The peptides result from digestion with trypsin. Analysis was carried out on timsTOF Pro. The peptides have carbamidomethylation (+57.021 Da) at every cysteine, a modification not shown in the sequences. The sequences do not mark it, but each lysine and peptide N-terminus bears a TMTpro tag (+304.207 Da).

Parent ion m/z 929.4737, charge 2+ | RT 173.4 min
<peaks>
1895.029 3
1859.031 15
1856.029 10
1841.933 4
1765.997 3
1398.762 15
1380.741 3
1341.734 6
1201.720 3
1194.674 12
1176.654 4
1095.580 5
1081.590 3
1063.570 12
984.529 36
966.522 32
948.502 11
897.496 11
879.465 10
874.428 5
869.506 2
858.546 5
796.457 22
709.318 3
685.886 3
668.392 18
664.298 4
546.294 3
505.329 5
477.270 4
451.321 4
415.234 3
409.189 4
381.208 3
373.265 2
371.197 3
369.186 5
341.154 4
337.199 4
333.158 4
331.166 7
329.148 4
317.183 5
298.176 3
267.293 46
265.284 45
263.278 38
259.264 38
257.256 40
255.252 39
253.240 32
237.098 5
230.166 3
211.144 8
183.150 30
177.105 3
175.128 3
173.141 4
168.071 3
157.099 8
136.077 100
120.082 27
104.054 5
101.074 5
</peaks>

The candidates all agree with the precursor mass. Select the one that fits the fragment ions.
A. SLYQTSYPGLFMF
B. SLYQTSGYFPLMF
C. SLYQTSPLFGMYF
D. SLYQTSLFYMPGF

Candidate C. Matched b and y ions by option: 6 for A, 6 for B, 11 for C and 6 for D.

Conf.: secure
Peak labels: 104.05 is Imm-M, 120.08 is Imm-F, 136.08 is Imm-Y, 298.18 is int(SPL), 329.15 is y2, 415.23 is int(PLFG), 505.33 is b2, 668.39 is b3, 796.46 is b4, 869.51 is a5, 874.43 is y7, 897.50 is b5, 966.52 is b6-H2O, 984.53 is b6, 1063.57 is b7-H2O, 1081.59 is b7, 1176.65 is b8-H2O, 1194.67 is b8, 1341.73 is b9, 1380.74 is b10-H2O, 1398.76 is b10